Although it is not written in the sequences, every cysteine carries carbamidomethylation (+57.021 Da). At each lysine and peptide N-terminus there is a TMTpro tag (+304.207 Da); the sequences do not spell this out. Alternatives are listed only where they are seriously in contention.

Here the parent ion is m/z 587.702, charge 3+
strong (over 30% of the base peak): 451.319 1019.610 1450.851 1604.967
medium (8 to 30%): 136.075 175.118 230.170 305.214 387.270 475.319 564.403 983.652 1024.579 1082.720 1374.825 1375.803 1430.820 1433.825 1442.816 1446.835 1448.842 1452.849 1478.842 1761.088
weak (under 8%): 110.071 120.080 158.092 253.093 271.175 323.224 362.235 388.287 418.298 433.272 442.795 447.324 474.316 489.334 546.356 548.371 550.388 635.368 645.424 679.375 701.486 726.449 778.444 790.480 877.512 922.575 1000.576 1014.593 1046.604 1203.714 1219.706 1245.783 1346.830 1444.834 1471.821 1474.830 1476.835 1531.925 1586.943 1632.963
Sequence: KFVVYEVLR, 0.99
Elemental formula: C72[13C]14H139N15[15N]4O19 | Calculated monoisotopic mass: 1760.0846 Da | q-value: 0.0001 | Residues the ladder does not order: V7-L8
Interpreted peaks: {"precursor": 1761.088, "y(1)": 175.118, "b(6)": 1374.825, "b(4)": 1082.720, "intact tag": 305.214, "y(8)": 1024.579, "imm(Y)": 136.075, "b(3)": 983.652, "y(3)": 387.270, "b(5)": 1245.783, "imm(F)": 120.080, "y(6)": 778.444, "y(7)": 877.512, "y(2)-NH3": 271.175, "y(5)": 679.375, "b(2)++": 442.795, "y(1)-NH3": 158.092, "a(6)": 1346.830}

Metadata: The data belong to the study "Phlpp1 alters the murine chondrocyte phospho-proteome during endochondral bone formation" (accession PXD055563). Taxon: Mus musculus. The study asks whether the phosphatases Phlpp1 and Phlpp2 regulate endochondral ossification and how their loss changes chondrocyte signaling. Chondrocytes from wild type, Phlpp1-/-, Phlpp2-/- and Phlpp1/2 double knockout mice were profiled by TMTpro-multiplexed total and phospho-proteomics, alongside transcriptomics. Sample details: material: chondrocytes; extract: total protein (unenriched); fraction: 10. Digestion protease: trypsin. MS instrument: Orbitrap Fusion Lumos.